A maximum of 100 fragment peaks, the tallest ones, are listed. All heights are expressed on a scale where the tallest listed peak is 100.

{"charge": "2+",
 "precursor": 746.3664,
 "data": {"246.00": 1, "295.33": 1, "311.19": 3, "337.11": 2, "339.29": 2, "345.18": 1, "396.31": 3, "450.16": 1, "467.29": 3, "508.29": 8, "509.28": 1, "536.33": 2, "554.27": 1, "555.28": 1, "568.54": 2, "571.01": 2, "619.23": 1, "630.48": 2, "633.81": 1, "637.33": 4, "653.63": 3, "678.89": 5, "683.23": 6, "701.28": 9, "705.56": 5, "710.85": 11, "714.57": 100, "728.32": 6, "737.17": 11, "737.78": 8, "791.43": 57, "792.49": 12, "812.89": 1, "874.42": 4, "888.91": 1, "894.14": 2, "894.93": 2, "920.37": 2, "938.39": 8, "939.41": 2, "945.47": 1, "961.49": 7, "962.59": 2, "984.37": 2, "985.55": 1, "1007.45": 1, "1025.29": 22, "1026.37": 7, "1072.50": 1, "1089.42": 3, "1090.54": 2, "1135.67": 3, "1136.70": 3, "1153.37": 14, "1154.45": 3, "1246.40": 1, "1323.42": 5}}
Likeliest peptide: APGLQSM[+15.9949]PGEYVAR (prob. 0.99)
Formula: C64H102N18O21S
Monoisotopic mass: 1490.7188 Da
Mass error: -0.3 ppm
Share of listed intensity explained: 53%
Bonds covered: 8 of 13
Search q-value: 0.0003
Precursor neutral mass: 1490.718 Da
Stretches of unproven order: G3-L4, P8-G9, Y11-R14
Fragment matches: 311.19 is a4, 396.31 is y7^2, 467.29 is b5, 508.29 is y4, 509.28 is y4 13C, 536.33 is b6-H2O, 637.33 is y5, 683.23 is b7-H2O, 701.28 is b7, 710.85 is y13^2, 737.17 is p-H2O^2, 791.43 is y7, 792.49 is y7 13C, 920.37 is y8-H2O, 938.39 is y8, 939.41 is y8 13C, 984.37 is b10, 985.55 is b10 13C, 1025.29 is y9, 1026.37 is y9 13C, 1135.67 is y10-H2O, 1153.37 is y10, 1154.45 is y10 13C, 1323.42 is y12

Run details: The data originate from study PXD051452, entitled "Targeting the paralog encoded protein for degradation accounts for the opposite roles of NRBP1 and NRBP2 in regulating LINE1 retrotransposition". Sample: Homo sapiens. Conditions of this sample: strain: MCF-7; material: cells; extract: immunoprecipitate, in-gel trypsin digest. Enzyme used for proteolysis: trypsin. Expect fragment mass errors of up to 0.5 m/z.